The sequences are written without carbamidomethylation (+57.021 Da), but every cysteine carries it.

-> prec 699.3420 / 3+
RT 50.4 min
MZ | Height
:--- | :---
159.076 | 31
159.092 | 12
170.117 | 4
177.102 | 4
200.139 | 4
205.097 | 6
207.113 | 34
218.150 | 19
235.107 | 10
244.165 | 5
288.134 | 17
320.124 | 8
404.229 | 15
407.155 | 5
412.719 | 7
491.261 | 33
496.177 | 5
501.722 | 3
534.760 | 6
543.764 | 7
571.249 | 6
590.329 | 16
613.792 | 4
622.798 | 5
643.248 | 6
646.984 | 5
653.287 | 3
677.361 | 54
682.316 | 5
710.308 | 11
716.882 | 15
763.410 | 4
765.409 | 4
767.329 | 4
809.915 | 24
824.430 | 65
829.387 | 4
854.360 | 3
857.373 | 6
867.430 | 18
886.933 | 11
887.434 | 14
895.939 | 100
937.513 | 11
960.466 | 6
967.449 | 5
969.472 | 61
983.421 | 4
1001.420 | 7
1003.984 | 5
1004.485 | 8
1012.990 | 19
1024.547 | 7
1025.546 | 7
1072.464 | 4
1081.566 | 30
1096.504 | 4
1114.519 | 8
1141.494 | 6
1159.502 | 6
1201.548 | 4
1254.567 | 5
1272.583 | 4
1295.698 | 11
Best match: ASFGDGEHK(+86.04)GSIFSVSWAK, probability 90%
Modified residues: hydroxyisobutyrylation on K9; Error: +1.5 ppm; Intensity explained: 85%; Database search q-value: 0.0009; Stretches of unproven order: G6-E7, A18-K19
Annotated peaks: 895.939 [y16(2+)], 824.430 [y7], 969.472 [y17(2+)], 677.361 [y6], 207.113 [int. SF-28], 491.261 [y4], 159.076 [b2], 1081.566 [y10], 809.915 [y14(2+)], 1012.990 [y18(2+)], 218.150 [y2], 867.430 [y15(2+)], 288.134 [b3-18], 590.329 [y5], 404.229 [y3], 716.882 [y12(2+)], 887.434 [y16-17(2+)], 159.092 [immonium W], 1295.698 [y11], 886.933 [y16-18(2+)], 937.513 [y8], 235.107 [int. SF], 320.124 [int. FGD], 1004.485 [y18-18(2+)+i], 412.719 [y7(2+)], 1025.546 [y9+i], 1024.547 [y9], 1159.502 [b11], 1141.494 [b11-18], 960.466 [y17-18(2+)], 571.249 [b11-18(2+)], 205.097 [int. FG], 1003.984 [y18-18(2+)], 407.155 [int. SFGD], 1254.567 [b12-18], 1072.464 [b10], 1272.583 [b12], 177.102 [int. FG-28], 200.139 [y2-18]

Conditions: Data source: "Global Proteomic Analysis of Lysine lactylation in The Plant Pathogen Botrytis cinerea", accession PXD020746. Mycelia grown in YEPD, lysed in urea buffer, TCA/acetone precipitated, trypsin digested, high-pH reverse-phase fractionated, anti-lactyllysine immunoaffinity enriched; nanoLC C18 reversed-phase, Q Exactive Orbitrap data-dependent MS/MS. Proteolytic enzyme: trypsin. The instrument was Q Exactive HF, and the fragmentation method was HCD.